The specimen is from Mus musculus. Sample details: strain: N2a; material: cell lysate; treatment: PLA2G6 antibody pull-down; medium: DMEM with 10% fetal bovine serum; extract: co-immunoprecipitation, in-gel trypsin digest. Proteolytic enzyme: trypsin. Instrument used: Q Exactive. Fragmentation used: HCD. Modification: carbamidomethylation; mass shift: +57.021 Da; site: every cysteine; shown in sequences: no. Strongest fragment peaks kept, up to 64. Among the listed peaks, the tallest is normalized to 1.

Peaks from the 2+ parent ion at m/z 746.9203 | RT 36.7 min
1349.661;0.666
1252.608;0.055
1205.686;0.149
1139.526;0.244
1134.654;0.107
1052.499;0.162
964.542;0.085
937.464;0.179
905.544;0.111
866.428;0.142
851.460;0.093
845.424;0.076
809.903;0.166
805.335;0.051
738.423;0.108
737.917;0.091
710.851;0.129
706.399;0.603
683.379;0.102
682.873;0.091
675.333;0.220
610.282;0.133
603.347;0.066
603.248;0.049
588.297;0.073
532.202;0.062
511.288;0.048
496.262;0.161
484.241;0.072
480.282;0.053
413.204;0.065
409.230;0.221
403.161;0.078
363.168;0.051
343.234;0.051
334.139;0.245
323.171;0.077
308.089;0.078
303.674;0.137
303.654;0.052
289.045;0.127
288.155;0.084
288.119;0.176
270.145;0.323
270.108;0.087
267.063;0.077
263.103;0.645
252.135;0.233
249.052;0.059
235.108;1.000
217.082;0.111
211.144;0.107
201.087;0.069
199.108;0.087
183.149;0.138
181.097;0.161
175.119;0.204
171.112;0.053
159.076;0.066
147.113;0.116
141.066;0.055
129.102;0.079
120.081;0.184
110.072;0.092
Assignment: SSIAGLLLKPTNEK with a sodium ion in place of a proton (+21.982 Da) (unlocalised)
Reliability: 0.40
Interpreted peaks: 129.102 is y1-H2O, 147.113 is y1, 270.145 is b3-H2O, 288.155 is b3, 511.288 is b6-H2O, 603.347 is y11++, 610.282 is y5, 737.917 is prec-H2O++, 738.423 is prec-H2O++ M+1, 851.460 is y7, 964.542 is y8, 1134.654 is y10, 1205.686 is y11